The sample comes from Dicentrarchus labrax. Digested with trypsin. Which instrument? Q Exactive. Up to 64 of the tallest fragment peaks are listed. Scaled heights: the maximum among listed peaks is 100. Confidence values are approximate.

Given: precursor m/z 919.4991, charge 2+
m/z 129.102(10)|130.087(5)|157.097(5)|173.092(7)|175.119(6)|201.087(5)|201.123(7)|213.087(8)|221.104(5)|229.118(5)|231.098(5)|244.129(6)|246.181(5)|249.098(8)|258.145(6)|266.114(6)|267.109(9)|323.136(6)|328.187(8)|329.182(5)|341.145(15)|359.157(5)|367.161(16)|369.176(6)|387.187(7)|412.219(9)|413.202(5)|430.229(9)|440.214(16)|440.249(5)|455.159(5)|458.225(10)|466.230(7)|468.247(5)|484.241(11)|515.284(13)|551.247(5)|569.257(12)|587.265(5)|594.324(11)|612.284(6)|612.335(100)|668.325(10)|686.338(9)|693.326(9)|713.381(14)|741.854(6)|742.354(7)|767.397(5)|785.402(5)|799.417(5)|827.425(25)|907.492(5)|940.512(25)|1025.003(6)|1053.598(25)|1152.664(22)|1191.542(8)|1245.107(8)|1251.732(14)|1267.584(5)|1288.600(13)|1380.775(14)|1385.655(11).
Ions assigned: 246.18 [y(2) +VK], 515.28 [y(5) +PGD], 612.34 [y(6) +P], 713.38 [y(7) +T], 827.43 [y(8) +N], 940.51 [y(9) +I], 1053.60 [y(10) +L], 1152.66 [y(11) +V], 1251.73 [y(12) +V], 1380.78 [y(13) +E], 201.09 [b(2) +EA], 359.16 [b(4) +TG], 458.23 [b(5) +V], 587.27 [b(6) +E], 686.34 [b(7) +V], 785.40 [b(8) +V], 129.10 [y(1)-H2O], 130.09 [y(1)-NH3], 594.32 [y(6)-H2O], 341.15 [b(4)-H2O], 440.21 [b(5)-H2O], 569.26 [b(6)-H2O], 668.33 [b(7)-H2O], 767.40 [b(8)-H2O], 173.09 [a(2)], 430.23 [a(5)], 157.10 [internal GV], 201.12 [internal VE-CO], 229.12 [internal VE], 258.15 [internal TGV], 328.19 [internal VEV], 329.18 [internal INT], 367.16 [internal PPGD], 369.18 [internal PGDV], 387.19 [internal TGVE], 466.23 [internal PPGDV]
Peptide call: EATGVEVVLINTPPGDVK
ID confidence: very high, 99%
Theoretical neutral mass: 1836.9833 Da
Share of listed intensity explained: 71%
Bond coverage: 12 of 17
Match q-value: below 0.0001
Order taken from the database: E1-A2, T3-G4, P14-D16, V17-K18